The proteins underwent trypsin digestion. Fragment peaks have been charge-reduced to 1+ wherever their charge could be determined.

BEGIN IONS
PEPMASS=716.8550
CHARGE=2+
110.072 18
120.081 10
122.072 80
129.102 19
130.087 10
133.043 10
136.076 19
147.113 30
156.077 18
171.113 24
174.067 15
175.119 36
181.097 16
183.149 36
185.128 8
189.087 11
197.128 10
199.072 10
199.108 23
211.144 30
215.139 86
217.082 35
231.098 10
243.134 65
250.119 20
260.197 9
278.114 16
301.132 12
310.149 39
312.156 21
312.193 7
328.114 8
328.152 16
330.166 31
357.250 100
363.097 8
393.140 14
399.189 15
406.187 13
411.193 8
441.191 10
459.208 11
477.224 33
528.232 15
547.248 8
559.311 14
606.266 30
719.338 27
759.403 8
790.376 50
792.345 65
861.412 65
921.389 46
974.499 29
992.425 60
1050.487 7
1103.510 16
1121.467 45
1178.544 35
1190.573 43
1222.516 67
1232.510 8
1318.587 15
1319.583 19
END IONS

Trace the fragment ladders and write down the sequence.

Precursor m/z 716.8550 at 2+ works out to 1431.695 Da neutral mass.

y ladder, read from the C-terminal end, beginning with water plus a proton (19.018):
y1 147.113: +128.095 = K
y2 260.197: +113.084 = L/I
y3 357.250: +97.053 = P
y5 559.311: +202.061 = a gap that fits A + M, or D + S (order open)
y6 719.338: +160.027 = C(+57.02)
y7 790.376: +71.038 = A
y8 861.412: +71.036 = A
y9 974.499: +113.087 = L/I
y11 1190.573: +216.074 = a gap that fits D + T, or E + S (order open)
Difference between MH+ and the last y ion: 242.13 = a gap that fits E + L/I, or K + N (order open)

Stepping through the b ions from the N-terminus, beginning from a proton (1.007):
b2 243.134: +242.127 = a gap that fits E + L/I, or K + N (order open)
b3 330.166: +87.032 = S
b4 459.208: +129.042 = E

Combined: {242.127}SELAAC(cam){202.061}PLK. These steps give only the mass of each gap. Read L as L or I.

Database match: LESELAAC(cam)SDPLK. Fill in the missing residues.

The gap of 242.127 is LE, calculated 242.127.
The gap of 202.061 is SD, calculated 202.059.
Its calculated mass is 1431.692 Da, and the precursor gives 1431.695.

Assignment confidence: 0.99
Matched peaks:
mz,ion
147.113,y1
260.197,y2
357.250,y3
559.311,y5
719.338,y6
790.376,y7
861.412,y8
974.499,y9
1190.573,y11
243.134,b2
330.166,b3
459.208,b4
129.102,y1-18
130.087,y1-17
312.156,b3-18
215.139,a2
363.097,internal-C(cam)SD
133.043,immonium C(cam)